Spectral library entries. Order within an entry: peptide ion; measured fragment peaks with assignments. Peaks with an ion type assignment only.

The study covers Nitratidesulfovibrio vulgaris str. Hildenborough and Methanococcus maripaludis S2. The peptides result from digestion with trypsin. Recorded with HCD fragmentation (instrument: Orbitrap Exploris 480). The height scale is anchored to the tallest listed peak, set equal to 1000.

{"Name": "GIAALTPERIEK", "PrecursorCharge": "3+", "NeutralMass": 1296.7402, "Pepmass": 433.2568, "ms2": [[115.087, 82, "internal AA-CO"], [129.103, 46, "y1-H2O"], [130.087, 36, "y1-NH3"], [143.082, 90, "internal AA"], [143.118, 1000, "a2"], [147.113, 72, "y1"], [171.113, 256, "b2"], [187.145, 65, "internal LT-CO"], [197.129, 23, "internal LT-H2O"], [199.109, 16, "internal TP"], [215.140, 98, "internal LT"], [242.151, 74, "b3"], [256.167, 121, "internal IAA"], [258.147, 16, "y2-H2O"], [286.178, 40, "internal ALT"], [312.192, 18, "internal LTP"], [357.215, 80, "internal AALT"], [386.223, 278, "y6 2+"], [427.742, 38, "y7-H2O 2+"], [436.747, 229, "y7 2+"], [484.281, 33, "y8-H2O 2+"], [493.287, 86, "y8 2+"], [519.801, 53, "y9-H2O 2+"], [528.809, 94, "y9 2+"], [545.343, 37, "y4"], [555.319, 54, "y10-H2O 2+"], [564.327, 212, "y10 2+"], [625.332, 27, "internal PERIE"], [674.384, 26, "y5"], [753.435, 31, "y6-H2O"], [771.439, 870, "y6"], [872.488, 273, "y7"], [985.573, 78, "y8"]]}
Reliability: firm, 99%